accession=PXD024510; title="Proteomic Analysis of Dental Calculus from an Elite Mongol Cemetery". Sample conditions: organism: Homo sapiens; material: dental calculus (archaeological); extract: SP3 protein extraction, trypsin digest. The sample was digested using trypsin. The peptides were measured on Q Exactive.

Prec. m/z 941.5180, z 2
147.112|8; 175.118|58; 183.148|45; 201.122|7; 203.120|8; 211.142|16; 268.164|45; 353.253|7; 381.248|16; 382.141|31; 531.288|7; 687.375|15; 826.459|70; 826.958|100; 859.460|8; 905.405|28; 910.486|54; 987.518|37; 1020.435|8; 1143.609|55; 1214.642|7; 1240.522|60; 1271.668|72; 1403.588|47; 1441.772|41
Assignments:
mz,ion
175.12,y1 +R
531.29,y4 +EIN
687.38,y6 +GV
859.46,y8 +TA
987.52,y9 +Q
1143.61,y11 +GV
1214.64,y12 +A
1271.67,y13 +G
1441.77,y15 +GL
826.46,y17++ +PI
203.12,a2
183.15,internal PI-CO
211.14,internal PI
268.16,internal PIG
381.25,internal PIGL
826.96,y17++ 13C
Call: MVPIGLGAGVQTAGVEINR 0.99
Molecular formula: C81H140N24O25S
Monoisotopic mass: 1881.0142 Da
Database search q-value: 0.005
Neutral mass: 1881.021 Da
Order not shown by the fragments: M1-V2, P3-I4, G5-L6, G9-V10, T12-A13, G14-V15, E16-N18